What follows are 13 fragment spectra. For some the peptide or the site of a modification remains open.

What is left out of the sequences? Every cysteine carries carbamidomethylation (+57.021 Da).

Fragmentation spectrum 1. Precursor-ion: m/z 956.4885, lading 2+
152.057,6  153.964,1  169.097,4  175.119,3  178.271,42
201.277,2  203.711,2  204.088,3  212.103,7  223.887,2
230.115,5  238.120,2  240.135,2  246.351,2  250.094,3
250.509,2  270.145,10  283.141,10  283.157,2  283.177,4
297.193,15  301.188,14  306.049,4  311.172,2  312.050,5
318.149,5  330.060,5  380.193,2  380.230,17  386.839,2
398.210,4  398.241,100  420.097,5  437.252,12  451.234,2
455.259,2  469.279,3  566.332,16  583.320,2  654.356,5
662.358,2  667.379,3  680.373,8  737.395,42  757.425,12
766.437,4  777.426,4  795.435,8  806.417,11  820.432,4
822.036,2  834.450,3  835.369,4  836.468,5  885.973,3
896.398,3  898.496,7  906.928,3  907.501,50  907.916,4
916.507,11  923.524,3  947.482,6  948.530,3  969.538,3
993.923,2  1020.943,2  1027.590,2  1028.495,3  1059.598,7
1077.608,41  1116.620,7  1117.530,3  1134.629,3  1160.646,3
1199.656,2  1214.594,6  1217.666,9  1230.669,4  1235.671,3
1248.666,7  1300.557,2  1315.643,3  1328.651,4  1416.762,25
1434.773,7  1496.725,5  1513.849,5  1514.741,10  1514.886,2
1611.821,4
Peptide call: AASAPAKGT[+79.9663]PGKGATPAPPGK
Probability correct: 0.99
PTMs: phosphorylation on T9 | Calculated monoisotopic mass: 1910.9615 Da | Precursor mass error: +0.5 ppm | Intensity explained: 65% | Backbone bonds with an ion: 12 of 20
Explained peaks:
internal AP 169.097
b3-18 212.103
b3 230.115
internal APA 240.135
internal ATP 270.145
b4-18 283.141
y3-18 283.177
internal PAK 297.193
y3 301.188
b5-18 380.193
y4-18 380.230
b5 398.210
y4 398.241
b6-18 451.234
y5 469.279
y6 566.332
b8 654.356
y7 667.379
b9-98 737.395
y9-18 777.426
y9 795.435
b10-98 834.450
b9 835.369
y19-98^2+ 836.468
prec-98^2+ 907.501
y10 923.524
prec-18^2+ 947.482
y12-18 1059.598
y12 1077.608
b12 1117.530
y13-98 1160.646
y14-98 1217.666
b15-98 1248.666
y14 1315.643
b15-18 1328.651
b17-98 1416.762
b17-18 1496.725
b17 1514.741

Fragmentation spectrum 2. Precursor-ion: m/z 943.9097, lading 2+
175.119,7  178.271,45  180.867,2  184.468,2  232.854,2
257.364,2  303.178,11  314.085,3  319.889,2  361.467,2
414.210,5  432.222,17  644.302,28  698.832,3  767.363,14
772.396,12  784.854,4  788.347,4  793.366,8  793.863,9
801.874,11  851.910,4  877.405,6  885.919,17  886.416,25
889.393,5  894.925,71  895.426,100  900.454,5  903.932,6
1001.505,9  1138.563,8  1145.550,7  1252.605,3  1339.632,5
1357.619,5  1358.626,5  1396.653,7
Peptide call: SVS[+79.9663]HGSNHTQKPDEQR
Probability correct: 0.85
Next best: S[+79.9663]VSHGSNHTQKPDEQR 0.15
These differ only in where the modification sits.
PTMs: phosphorylation on S3 | Calculated monoisotopic mass: 1885.8068 Da | Precursor mass error: -1.0 ppm | Intensity explained: 71% | Backbone bonds with an ion: 12 of 15
Explained peaks (first sequence):
y1 175.119
y2 303.178
y3-18 414.210
y3 432.222
y5 644.302
y12^2+ 698.832
y13^2+ 767.363
y6 772.396
b8-98 788.347
y14-98^2+ 801.874
b9-98 889.393
prec-98^2+ 894.925
prec-98^2+ isotope 895.426
y7 900.454
y8 1001.505
y9 1138.563
b11-98 1145.550
y10 1252.605
y11 1339.632
b13-98 1357.619
b13-98 isotope 1358.626
y12 1396.653

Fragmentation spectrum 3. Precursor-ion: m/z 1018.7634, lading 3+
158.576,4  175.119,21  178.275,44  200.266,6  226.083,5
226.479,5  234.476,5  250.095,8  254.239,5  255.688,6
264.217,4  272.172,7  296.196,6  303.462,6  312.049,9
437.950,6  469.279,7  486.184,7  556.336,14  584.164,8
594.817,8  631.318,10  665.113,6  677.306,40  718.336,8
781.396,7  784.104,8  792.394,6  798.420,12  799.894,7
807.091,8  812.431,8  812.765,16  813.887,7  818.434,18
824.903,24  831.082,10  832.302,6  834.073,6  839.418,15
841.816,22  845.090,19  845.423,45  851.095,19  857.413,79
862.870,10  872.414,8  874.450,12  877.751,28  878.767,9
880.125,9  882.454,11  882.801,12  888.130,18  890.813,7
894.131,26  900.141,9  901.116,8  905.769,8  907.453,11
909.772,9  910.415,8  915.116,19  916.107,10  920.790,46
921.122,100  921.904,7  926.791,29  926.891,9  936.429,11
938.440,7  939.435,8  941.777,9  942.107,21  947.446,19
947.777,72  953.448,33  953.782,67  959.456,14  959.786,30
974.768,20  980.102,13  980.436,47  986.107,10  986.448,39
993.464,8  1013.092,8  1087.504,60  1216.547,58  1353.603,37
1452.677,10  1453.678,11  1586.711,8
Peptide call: unassigned

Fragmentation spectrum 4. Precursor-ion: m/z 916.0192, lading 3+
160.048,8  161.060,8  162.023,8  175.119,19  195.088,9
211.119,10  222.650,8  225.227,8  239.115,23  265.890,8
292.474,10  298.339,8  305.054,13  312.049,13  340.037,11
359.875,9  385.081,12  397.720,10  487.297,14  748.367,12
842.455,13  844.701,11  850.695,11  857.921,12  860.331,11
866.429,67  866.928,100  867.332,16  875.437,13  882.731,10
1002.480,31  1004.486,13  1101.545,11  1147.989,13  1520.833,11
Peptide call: no peptide assigned

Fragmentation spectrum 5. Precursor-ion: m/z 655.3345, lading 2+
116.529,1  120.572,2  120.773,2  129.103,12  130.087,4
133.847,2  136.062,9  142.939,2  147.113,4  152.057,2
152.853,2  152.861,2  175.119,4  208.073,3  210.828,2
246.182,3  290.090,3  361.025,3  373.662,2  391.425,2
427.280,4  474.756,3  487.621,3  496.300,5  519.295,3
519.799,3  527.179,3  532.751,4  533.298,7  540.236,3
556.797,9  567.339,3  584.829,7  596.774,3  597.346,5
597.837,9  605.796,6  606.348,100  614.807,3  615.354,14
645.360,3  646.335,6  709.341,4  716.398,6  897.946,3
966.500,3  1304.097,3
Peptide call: no reliable match

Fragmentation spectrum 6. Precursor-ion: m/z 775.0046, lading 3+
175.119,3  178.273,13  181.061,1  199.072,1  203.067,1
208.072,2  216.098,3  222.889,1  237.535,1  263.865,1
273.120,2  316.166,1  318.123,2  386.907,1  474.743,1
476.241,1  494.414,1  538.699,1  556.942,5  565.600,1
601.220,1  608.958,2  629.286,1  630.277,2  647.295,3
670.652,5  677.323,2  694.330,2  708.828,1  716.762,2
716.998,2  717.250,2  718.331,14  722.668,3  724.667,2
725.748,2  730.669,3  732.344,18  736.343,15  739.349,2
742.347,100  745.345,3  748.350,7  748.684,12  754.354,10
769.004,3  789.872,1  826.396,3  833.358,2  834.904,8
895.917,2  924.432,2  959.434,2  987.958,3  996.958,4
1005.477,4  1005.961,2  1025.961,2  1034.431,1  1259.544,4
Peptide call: unknown

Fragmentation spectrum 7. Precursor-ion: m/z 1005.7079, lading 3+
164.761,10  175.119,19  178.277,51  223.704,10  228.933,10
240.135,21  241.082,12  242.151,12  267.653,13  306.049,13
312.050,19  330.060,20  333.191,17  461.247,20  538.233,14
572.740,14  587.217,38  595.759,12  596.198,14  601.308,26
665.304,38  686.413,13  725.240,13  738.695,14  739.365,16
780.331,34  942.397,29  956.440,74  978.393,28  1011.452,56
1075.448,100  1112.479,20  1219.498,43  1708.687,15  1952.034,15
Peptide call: no peptide assigned

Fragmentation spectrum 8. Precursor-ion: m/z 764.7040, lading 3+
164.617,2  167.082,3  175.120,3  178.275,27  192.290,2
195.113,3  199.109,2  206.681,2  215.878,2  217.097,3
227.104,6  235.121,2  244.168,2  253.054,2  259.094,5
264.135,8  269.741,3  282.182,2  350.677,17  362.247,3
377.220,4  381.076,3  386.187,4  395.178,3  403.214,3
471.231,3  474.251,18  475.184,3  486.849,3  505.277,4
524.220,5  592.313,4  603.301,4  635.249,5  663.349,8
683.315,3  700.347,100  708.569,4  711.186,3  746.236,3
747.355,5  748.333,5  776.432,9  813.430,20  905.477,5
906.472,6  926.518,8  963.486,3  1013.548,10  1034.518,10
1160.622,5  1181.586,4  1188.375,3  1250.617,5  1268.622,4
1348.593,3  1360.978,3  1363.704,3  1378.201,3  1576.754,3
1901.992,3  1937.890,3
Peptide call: GAS[+79.9663]PPISAIEEFSIIPEAPMR
Probability correct: 0.90
Next best: GASPPIS[+79.9663]AIEEFSIIPEAPMR 0.10
These differ only in where the modification sits.
PTMs: phosphorylation on S3 | Calculated monoisotopic mass: 2291.0909 Da | Precursor mass error: -0.3 ppm | Intensity explained: 63% | Backbone bonds with an ion: 8 of 20
Explained peaks (first sequence):
y1 175.120
internal PP 195.113
internal PE-28 199.109
internal PE 227.104
internal EE 259.094
y6^2+ 350.677
y3-17 386.187
y3 403.214
y4 474.251
b6-98 505.277
b7-98 592.313
b8-98 663.349
y6-17 683.315
y6 700.347
b9-98 776.432
y7 813.430
b10-98 905.477
y8 926.518
y9 1013.548
b11-98 1034.518
y10 1160.622
b12-98 1181.586
b13-98 1268.622
b13-18 1348.593

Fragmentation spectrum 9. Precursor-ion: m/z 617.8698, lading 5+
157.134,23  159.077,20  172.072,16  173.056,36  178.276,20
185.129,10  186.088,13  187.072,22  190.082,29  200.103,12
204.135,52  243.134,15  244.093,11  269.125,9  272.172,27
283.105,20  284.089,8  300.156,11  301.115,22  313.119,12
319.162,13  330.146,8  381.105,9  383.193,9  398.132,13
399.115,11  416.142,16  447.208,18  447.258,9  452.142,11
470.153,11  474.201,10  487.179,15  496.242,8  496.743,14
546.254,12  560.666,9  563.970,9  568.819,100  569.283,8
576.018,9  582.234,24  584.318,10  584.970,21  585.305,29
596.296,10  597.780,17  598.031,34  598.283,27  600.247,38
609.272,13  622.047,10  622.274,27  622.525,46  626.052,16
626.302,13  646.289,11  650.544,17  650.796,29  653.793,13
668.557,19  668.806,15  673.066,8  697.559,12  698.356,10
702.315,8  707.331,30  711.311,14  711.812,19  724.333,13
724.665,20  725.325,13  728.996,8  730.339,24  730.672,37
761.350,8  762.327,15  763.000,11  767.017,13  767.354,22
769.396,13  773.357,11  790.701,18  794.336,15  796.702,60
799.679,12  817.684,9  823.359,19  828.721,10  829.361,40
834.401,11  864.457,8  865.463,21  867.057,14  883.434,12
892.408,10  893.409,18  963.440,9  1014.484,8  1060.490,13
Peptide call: DGQDAIAQS[+79.9663]PEKESKDYEMNANHKDGK
Probability correct: 0.95
PTMs: phosphorylation on S9 | Calculated monoisotopic mass: 3084.3132 Da | Precursor mass error: -0.2 ppm | Intensity explained: 26% | Backbone bonds with an ion: 18 of 26
Explained peaks:
b2 173.056
y2 204.135
b3-18 283.105
b3-17 284.089
internal DAI 300.156
b3 301.115
y3 319.162
b4-18 398.132
b4-17 399.115
b4 416.142
y4 447.258
b5-17 470.153
b5 487.179
y14^3+ 546.254
y5 584.318
y11^2+ 653.793
y6 698.356
y18^3+ 707.331
y12^2+ 711.311
y12^2+ isotope 711.812
y19^3+ 763.000
y7 769.396
y21^3+ 829.361
y22^3+ 867.057
y8 883.434
y9 1014.484
y18^2+ 1060.490

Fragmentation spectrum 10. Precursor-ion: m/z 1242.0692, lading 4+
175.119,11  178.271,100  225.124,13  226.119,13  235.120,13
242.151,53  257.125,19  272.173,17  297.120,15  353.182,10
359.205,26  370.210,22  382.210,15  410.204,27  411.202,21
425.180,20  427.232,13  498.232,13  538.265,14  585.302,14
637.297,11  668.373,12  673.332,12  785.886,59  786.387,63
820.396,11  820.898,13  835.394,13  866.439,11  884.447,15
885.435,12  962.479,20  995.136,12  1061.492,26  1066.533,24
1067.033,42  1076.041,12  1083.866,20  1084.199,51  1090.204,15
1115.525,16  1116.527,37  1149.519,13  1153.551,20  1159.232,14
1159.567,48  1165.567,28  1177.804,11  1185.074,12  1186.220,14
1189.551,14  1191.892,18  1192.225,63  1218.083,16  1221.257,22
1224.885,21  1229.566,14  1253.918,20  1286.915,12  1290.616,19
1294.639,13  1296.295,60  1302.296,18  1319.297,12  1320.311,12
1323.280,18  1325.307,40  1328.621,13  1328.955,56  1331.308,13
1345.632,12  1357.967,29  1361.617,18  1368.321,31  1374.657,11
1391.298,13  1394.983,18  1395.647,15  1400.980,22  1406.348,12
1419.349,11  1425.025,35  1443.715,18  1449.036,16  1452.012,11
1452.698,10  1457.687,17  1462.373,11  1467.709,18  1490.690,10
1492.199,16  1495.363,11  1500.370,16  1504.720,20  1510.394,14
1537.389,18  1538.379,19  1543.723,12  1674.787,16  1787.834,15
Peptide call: no confident match

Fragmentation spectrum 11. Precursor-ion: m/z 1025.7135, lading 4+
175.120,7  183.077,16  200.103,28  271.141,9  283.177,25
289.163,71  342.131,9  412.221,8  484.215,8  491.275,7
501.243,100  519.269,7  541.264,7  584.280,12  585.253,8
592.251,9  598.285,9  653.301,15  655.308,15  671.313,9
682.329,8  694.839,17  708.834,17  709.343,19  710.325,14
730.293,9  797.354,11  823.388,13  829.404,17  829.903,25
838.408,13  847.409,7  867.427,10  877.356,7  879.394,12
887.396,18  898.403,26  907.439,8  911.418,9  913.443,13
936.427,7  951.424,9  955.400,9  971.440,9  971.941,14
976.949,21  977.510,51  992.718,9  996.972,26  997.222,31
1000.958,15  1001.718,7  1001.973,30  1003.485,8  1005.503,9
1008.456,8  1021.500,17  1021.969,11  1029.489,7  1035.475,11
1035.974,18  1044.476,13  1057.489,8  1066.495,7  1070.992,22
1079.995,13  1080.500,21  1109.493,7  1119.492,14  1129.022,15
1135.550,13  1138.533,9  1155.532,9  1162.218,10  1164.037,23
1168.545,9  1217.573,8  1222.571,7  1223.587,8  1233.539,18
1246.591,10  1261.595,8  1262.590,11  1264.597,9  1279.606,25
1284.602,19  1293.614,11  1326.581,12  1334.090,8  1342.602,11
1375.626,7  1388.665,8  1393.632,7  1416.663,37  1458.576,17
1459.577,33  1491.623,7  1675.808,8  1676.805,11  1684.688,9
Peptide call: AQASGSAHSTPNLGHPEDSGVSAPAPGKEEGGPGPVST[+79.9663]PDNR
Probability correct: 0.80
Next best: AQASGSAHSTPNLGHPEDSGVSAPAPGKEEGGPGPVS[+79.9663]TPDNR 0.15
These differ only in where the modification sits.
Explained peaks (first sequence):
y1 175.120
b2-17 183.077
b2 200.103
b3 271.141
internal PGK 283.177
y2 289.163
internal PED 342.131
internal PGKE 412.221
b6-18 484.215
y4 501.243
internal PNLGH 519.269
internal PGKEE 541.264
y5-98 584.280
internal PEDSGV 585.253
internal PGKEEG 598.285
y6-98 671.313
a8 682.329
b15^2+ 708.834
b15^2+ isotope 709.343
b8 710.325
b9 797.354
y17-98^2+ 838.408
y8-98 867.427
b18^2+ 879.394
y17^2+ 887.396
b10 898.403
b20^2+ 951.424
y19^2+ 971.440
y19^2+ isotope 971.941
b21^2+ 1000.958
y10-98 1021.500
b22-18^2+ 1035.475
b22-18^2+ isotope 1035.974
b22^2+ 1044.476
b23-18^2+ 1070.992
b23^2+ 1079.995
b23^2+ isotope 1080.500
b12 1109.493
y10 1119.492
y12-98 1135.550
b25-17^2+ 1155.532
b25^2+ 1164.037
y12 1233.539
b14-18 1261.595
b14-17 1262.590
y13-98 1264.597
b14 1279.606
y27-98^2+ 1293.614
y27-17^2+ 1334.090
y27^2+ 1342.602
a15 1388.665
y14-98 1393.632
b15 1416.663
y14 1491.623
y17-98 1675.808
y17-98 isotope 1676.805

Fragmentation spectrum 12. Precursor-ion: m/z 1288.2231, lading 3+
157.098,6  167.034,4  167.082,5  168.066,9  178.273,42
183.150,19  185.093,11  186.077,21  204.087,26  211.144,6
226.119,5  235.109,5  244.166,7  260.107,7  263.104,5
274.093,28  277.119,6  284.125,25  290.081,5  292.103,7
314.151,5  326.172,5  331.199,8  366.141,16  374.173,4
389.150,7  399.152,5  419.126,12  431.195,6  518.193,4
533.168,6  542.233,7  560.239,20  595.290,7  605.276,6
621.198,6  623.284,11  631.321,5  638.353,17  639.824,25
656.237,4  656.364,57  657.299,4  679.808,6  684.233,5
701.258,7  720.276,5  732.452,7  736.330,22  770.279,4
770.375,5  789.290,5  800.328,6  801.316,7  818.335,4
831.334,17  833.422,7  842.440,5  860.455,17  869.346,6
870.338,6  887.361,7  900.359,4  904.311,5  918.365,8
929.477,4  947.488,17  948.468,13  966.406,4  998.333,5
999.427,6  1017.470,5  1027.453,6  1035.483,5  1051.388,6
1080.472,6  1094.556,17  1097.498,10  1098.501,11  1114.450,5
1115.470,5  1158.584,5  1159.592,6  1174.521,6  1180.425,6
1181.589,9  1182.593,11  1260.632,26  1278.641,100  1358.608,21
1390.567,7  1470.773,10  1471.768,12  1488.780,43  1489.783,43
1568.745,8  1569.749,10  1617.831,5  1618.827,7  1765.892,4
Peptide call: VCEENSVS[+79.9663]PIGCNSSDPADFEPIPSFSGFPLDSPK
Probability correct: 0.55
Next best: VCEENSVSPIGCNSS[+79.9663]DPADFEPIPSFSGFPLDSPK 0.15; VCEENSVSPIGCNS[+79.9663]SDPADFEPIPSFSGFPLDSPK 0.10; VCEENS[+79.9663]VSPIGCNSSDPADFEPIPSFSGFPLDSPK 0.05
These differ only in where the modification sits.
Explained peaks (first sequence):
y3-18^2+ 157.098
y2 244.166
b2 260.107
internal DPA 284.125
internal PLD 326.172
y3 331.199
internal FEP 374.173
b3 389.150
internal DPAD 399.152
internal CEE 419.126
internal PADF 431.195
b4 518.193
internal CEEN 533.168
internal PADFE 560.239
internal PSFSGF 623.284
y6-18 638.353
y12^2+ 639.824
y6 656.364
internal PADFEP 657.299
b6-18 701.258
b7-18 800.328
b7-17 801.316
b7 818.335
y8-18 842.440
y8 860.455
b8-98 887.361
y9-18 929.477
y9 947.488
y10 1094.556
b10-98 1097.498
b10-98 isotope 1098.501
y11 1181.589
y11 isotope 1182.593
y12-18 1260.632
y12 1278.641
y14-18 1470.773
y14-18 isotope 1471.768
y14 1488.780
y14 isotope 1489.783
y15 1617.831
y15 isotope 1618.827

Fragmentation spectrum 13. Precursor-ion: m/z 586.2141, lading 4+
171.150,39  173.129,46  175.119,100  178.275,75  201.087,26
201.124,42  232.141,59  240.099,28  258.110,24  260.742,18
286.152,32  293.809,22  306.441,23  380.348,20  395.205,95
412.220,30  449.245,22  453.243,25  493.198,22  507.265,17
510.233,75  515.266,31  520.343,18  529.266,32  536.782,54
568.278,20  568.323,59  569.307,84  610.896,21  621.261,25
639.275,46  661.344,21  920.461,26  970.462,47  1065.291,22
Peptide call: no peptide assigned

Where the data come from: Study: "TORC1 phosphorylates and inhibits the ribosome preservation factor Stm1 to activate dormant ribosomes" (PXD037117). Species listed for the study: Saccharomyces cerevisiae and Homo sapiens. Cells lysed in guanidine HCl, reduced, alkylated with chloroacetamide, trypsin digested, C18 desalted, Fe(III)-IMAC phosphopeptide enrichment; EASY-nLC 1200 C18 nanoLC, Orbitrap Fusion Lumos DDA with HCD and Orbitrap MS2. Spectra were acquired on Orbitrap Fusion Lumos.